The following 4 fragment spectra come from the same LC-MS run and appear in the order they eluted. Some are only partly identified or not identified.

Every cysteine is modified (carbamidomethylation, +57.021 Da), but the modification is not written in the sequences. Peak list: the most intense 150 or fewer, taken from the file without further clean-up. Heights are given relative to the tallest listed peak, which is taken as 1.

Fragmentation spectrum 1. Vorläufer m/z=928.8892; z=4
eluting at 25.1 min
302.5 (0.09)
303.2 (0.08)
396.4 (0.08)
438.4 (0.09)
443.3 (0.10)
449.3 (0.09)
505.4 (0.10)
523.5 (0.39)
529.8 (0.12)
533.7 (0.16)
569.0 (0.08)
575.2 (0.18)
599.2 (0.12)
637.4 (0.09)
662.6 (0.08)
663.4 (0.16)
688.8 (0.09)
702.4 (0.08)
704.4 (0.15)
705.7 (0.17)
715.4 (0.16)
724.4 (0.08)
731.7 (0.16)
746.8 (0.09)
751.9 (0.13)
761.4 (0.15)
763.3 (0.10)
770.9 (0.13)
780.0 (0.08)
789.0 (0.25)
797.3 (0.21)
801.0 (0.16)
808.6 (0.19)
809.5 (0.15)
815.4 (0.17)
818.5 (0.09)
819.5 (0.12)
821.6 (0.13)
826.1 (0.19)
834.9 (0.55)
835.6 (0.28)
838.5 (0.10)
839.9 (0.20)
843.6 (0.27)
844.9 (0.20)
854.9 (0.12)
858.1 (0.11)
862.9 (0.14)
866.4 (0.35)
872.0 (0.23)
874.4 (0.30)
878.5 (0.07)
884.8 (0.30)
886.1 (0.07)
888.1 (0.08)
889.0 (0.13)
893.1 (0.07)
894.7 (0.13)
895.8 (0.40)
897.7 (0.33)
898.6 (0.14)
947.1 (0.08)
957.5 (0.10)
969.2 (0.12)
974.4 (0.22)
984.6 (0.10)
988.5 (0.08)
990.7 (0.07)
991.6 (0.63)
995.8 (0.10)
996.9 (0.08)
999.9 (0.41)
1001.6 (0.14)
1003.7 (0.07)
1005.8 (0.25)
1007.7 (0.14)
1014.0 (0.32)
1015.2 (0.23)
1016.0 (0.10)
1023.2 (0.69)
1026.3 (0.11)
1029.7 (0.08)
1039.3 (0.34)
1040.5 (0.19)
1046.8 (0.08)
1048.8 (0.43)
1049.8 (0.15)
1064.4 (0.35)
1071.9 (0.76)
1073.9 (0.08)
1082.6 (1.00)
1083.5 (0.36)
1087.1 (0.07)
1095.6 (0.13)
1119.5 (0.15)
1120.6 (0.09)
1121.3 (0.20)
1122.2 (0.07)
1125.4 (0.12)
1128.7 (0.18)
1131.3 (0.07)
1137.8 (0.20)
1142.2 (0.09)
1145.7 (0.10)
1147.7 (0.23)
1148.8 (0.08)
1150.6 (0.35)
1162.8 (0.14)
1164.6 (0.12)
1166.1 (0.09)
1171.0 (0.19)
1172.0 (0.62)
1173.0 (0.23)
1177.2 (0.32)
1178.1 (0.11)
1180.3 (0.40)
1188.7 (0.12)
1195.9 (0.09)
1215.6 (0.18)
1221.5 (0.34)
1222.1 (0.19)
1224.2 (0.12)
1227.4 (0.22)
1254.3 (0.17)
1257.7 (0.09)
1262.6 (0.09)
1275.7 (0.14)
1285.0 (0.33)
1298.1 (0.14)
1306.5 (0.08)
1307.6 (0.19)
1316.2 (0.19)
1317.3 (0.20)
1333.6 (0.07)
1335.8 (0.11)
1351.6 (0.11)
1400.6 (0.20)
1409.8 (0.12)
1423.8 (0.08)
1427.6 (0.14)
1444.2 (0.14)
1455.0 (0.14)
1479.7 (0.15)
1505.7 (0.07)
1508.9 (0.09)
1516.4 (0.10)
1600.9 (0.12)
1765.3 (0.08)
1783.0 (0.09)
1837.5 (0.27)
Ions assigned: 523.5 -> y5, 808.6 -> y7 +QR(cit), 895.8 -> y8 +S, 1145.7 -> y10 +SY, 1023.2 -> y18++, 1195.9 -> y21++ +CGQ, 1224.2 -> y22++ +G, 1316.2 -> y24++ +PS, 897.7 -> b10, 1082.6 -> b12 +GQ, 834.9 -> b18++, 991.6 -> b21++ +PES, 1048.8 -> b22++ +N, 1177.2 -> b24++ +PC, 1285.0 -> b26++ +SQ, 1409.8 -> b28++ +SY, 1064.4 -> b31+++ +SQR(cit), 878.5 -> y8-NH3, 637.4 -> b7-NH3 or y11++, 898.6 -> b10 13C, 1083.5 -> b12 13C
Best hit: GGQGHGCVSGGQPSGCGQPESNPCSQSYSQR(cit)GYGAR
ID confidence: moderate
Other contenders: GGQGHGCVSGGQPSGCGQPESNPCSQSYSQ(deam)RGYGAR, very weak; GGQGHGCVSGGQPSGCGQPESN(deam)PCSQSYSQRGYGAR, very weak

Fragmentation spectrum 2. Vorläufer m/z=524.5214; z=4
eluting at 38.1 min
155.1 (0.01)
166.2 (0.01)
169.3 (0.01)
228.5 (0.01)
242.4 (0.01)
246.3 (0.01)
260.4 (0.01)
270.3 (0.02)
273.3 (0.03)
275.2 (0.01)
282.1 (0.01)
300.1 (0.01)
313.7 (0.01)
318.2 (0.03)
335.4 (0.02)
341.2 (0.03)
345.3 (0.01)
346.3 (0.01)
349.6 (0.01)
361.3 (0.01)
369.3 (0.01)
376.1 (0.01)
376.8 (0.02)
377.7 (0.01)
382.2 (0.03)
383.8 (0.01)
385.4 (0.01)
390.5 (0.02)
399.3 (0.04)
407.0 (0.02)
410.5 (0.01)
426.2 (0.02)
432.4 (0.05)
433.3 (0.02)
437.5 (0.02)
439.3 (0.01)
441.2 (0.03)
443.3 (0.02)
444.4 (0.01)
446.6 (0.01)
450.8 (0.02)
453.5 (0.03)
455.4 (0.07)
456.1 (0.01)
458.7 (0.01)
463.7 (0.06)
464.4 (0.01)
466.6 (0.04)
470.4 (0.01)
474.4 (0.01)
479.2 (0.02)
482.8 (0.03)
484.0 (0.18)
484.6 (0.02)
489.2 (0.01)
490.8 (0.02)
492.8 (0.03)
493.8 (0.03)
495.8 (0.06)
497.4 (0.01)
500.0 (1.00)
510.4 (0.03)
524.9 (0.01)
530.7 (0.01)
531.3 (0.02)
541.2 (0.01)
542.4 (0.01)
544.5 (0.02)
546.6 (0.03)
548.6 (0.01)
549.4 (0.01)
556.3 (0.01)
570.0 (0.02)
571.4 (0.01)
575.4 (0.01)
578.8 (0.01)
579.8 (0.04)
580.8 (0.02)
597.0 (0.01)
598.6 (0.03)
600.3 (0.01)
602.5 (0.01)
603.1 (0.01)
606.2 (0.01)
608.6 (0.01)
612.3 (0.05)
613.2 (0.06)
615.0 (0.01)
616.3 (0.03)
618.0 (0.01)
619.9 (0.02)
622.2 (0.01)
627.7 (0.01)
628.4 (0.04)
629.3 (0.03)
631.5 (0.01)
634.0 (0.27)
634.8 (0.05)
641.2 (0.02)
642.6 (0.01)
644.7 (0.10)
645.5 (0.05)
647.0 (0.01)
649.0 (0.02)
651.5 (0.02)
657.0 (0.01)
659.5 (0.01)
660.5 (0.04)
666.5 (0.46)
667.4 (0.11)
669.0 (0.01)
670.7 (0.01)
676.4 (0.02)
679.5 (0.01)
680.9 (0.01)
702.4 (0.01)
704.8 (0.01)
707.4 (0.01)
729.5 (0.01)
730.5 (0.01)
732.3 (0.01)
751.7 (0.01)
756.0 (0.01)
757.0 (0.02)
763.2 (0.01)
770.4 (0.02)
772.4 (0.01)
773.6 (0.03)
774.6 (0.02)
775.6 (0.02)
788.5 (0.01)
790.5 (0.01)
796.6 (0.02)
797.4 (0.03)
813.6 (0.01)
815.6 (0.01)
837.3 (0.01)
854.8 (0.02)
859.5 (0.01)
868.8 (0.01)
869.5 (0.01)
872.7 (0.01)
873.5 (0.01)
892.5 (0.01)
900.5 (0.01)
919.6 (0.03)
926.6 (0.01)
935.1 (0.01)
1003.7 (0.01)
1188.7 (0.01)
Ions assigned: 432.4 -> y3 +EQR, 666.5 -> y5 +YA, 613.2 -> b5, 500.0 -> b8++ +IWS, 484.0 -> y8++ or b4, 433.3 -> y3 13C, 667.4 -> y5 13C
Best hit: KLQNEIWSQISTYAEQR via the M+1 peak
ID confidence: weak
Other contenders: -

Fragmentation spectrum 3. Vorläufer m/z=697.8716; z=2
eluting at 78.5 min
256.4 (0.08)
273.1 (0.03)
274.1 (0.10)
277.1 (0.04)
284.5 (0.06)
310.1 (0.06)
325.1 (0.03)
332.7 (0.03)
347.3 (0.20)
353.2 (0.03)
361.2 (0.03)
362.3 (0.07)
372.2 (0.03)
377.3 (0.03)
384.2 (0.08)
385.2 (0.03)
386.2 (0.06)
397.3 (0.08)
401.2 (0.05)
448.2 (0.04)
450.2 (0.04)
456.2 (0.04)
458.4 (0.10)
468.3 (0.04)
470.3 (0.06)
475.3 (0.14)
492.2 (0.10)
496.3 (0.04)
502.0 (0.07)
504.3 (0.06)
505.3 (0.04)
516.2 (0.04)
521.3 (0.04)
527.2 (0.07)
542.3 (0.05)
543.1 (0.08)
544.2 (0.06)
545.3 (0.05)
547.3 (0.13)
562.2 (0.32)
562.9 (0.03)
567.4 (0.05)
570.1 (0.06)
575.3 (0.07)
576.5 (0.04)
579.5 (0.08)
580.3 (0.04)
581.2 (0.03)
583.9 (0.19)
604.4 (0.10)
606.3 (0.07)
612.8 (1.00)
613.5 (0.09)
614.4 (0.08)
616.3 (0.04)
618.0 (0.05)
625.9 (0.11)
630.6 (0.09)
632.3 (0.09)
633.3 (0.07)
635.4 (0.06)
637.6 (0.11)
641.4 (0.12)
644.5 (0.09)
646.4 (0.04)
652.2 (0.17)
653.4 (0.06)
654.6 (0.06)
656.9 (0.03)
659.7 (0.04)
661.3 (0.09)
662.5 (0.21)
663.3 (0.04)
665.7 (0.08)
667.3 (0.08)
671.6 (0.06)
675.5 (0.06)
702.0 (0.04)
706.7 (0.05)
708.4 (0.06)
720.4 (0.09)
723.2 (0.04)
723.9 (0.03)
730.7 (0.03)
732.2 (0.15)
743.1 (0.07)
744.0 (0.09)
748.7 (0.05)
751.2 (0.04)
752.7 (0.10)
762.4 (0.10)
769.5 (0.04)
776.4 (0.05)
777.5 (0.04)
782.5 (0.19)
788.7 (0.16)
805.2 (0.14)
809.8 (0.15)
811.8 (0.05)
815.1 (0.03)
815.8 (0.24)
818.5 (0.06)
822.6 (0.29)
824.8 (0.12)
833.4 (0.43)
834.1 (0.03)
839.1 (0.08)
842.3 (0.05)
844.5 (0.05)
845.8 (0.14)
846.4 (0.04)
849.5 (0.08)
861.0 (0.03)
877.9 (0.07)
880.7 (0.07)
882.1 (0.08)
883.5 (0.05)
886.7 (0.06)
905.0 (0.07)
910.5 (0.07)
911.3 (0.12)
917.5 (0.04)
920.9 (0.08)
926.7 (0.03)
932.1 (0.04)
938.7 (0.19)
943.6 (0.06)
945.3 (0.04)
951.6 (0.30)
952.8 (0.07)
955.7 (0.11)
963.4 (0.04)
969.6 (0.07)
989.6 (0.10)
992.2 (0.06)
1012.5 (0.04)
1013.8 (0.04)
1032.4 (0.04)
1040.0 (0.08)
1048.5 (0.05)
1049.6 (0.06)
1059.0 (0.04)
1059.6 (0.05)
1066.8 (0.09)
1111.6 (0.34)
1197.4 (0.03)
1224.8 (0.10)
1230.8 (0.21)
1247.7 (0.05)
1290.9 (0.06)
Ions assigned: 347.3 -> y3 +SIK, 475.3 -> y4 +Q, 562.2 -> y5 +S, 675.5 -> y6 +I, 822.6 -> y7 +F, 951.6 -> y8 +E, 1111.6 -> y9 +C, 612.8 -> y10++ +L, 662.5 -> y11++ +V, 720.4 -> b6, 833.4 -> b7 +I, 1048.5 -> b9 +SQ, 458.4 -> y4-NH3
Best hit: AVLCEFISQSIK
ID confidence: very strong
Other contenders: -
Theoretical neutral mass: 1393.7275 Da
Precursor mass error: +0.8 ppm
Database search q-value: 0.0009
Stretches of unproven order: S10-K12

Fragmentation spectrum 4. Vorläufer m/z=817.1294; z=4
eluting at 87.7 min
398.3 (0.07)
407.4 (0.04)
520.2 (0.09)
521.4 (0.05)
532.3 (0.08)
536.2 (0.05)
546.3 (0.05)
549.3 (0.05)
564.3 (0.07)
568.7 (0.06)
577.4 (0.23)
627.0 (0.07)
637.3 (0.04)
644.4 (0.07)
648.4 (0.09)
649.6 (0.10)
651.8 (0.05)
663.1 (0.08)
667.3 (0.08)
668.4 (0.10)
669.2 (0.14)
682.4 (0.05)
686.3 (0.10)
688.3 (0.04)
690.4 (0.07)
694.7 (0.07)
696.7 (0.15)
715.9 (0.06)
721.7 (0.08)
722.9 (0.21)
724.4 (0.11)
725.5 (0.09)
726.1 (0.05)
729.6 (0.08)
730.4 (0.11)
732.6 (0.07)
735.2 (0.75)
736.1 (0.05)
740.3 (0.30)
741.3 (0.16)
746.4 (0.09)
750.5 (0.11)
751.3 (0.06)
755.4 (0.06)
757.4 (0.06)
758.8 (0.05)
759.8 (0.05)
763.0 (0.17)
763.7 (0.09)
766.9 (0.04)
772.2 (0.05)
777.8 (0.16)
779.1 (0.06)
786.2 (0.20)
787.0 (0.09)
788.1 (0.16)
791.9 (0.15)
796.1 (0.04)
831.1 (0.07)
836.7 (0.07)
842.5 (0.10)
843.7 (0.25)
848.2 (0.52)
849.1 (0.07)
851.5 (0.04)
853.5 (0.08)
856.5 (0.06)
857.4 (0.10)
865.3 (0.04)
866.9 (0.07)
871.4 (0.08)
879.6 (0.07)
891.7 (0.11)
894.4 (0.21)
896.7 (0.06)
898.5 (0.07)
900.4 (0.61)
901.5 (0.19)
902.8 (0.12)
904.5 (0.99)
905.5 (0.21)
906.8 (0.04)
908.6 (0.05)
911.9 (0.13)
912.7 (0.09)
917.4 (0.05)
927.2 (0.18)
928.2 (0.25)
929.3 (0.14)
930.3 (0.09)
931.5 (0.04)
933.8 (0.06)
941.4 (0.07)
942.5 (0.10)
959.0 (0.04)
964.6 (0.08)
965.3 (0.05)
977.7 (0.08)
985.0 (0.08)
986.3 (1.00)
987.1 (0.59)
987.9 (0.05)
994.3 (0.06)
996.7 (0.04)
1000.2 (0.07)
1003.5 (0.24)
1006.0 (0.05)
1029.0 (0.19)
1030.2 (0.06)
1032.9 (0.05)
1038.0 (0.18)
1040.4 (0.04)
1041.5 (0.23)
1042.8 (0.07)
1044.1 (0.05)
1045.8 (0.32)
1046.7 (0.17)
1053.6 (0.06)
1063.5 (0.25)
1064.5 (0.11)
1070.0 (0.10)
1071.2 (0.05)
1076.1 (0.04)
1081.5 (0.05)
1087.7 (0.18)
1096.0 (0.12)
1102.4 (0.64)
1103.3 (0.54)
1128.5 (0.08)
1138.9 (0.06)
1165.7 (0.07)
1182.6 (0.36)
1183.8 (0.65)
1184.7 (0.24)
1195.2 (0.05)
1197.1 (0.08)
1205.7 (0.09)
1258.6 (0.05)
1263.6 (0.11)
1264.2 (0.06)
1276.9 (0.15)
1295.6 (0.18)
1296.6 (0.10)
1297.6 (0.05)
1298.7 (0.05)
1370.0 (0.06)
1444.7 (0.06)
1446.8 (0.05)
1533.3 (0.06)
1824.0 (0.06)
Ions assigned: 577.4 -> y5, 740.3 -> y6 +Y, 900.4 -> y7 +C, 1063.5 -> y8 +Y, 532.3 -> y8++, 1444.7 -> y12, 722.9 -> y12++, 848.2 -> y14++ +IH, 904.5 -> y15++ +L, 986.3 -> y16++ +Y, 1533.3 -> y28++, 857.4 -> b9, 1182.6 -> b13, 1295.6 -> b14 +L, 911.9 -> b18++, 1045.8 -> b21++ +GPN, 1102.4 -> b22++ +L, 1183.8 -> b23++ +Y, 1263.6 -> b24++ +C, 786.2 -> b8 or b16++, 741.3 -> y6 13C, 901.5 -> y7 13C, 1064.5 -> y8 13C, 1296.6 -> b14 13C
Best hit: SLGPN(-nh3)SCSANGPGLYLIHGPNLYCYSDVEK
ID confidence: weak
Other contenders: SLGPNSCSAN(-nh3)GPGLYLIHGPNLYCYSDVEK, very weak

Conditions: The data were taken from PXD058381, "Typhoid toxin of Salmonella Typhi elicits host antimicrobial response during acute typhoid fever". organism=Homo sapiens. Conditions of this sample: material: blood plasma, immunodepleted of 14 abundant proteins. Proteins were subjected to digestion with trypsin. Mass spectrometer LTQ Orbitrap Elite, fragmentation CID. Low-resolution MS/MS; allow 0.5 m/z on fragment masses.